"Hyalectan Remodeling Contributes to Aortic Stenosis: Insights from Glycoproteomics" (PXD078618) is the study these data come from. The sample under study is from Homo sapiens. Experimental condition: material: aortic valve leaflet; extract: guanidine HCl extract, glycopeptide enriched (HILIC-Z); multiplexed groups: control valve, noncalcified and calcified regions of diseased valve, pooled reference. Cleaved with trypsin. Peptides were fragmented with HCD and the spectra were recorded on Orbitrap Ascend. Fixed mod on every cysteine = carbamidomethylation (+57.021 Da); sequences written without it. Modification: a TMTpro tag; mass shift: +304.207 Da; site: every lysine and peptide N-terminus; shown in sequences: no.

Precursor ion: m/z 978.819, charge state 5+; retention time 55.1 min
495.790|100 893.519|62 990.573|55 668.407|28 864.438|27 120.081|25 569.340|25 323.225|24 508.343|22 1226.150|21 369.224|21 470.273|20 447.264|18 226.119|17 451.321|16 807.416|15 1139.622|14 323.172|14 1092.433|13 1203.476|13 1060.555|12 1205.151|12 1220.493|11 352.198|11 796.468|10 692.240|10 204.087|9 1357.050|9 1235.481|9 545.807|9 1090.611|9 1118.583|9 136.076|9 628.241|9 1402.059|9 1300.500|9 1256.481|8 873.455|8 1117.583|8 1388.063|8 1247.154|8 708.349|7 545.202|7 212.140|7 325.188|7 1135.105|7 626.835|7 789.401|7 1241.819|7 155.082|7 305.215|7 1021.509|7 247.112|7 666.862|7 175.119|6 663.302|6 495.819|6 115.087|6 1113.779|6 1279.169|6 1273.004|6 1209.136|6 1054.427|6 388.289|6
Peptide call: CVSTN(deam)MCIPASFHCDEESDCPDRSDEFGCMPPQVVTPPR - leaning; or CVSTNMCIPASFHCDEESDCPDRSDEFGCMPPQVVTPPR picked at isotope +1 - doubtful
The 1 Da shift has two readings: isotope or deamidation.
Organism: Homo sapiens
Matched peaks, taking the likeliest candidate: 120.081 = imm F; 175.119 = y(1); 226.119 = internal-PQ; 305.215 = whole tag; 323.172 = internal-PPQ; 325.188 = internal-PQV; 352.198 = y(3)-NH3; 369.224 = y(3); 447.264 = y(8)²⁺; 470.273 = y(4); 495.790 = y(9)²⁺; 569.340 = y(5); 668.407 = y(6); 796.468 = y(7); 893.519 = y(8); 990.573 = y(9); 1054.427 = b(24)³⁺; 1402.059 = b(21)²⁺